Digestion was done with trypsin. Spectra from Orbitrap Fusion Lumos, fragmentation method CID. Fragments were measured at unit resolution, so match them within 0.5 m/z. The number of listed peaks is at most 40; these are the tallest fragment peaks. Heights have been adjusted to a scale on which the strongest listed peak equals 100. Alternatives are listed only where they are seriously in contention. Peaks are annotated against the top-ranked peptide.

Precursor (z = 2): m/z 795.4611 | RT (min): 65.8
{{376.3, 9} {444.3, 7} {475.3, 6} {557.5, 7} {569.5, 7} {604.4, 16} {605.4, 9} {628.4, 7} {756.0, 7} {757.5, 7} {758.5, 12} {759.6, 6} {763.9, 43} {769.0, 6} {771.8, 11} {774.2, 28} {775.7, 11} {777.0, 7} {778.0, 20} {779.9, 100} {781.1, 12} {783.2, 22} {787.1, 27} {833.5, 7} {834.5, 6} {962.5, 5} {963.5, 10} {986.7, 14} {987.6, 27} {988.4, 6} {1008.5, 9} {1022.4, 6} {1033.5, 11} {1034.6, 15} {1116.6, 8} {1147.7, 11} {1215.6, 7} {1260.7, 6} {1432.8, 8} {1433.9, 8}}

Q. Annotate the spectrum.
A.
376.3  y1
444.3  b2
475.3  y2
557.5  b3
604.4  y3
628.4  b4
757.5  b5
833.5  y5
962.5  y6
986.7  b7
1033.5  y7

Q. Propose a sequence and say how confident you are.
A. (+229.16)-TILAENDEVK(+229.16)
Confidence: 99%

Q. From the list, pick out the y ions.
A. y1, y2, y3, y5, y6 and y7.

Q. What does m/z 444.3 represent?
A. The ion b2 accounts for m/z 444.3: the first 2 residues (TI), charge 1+.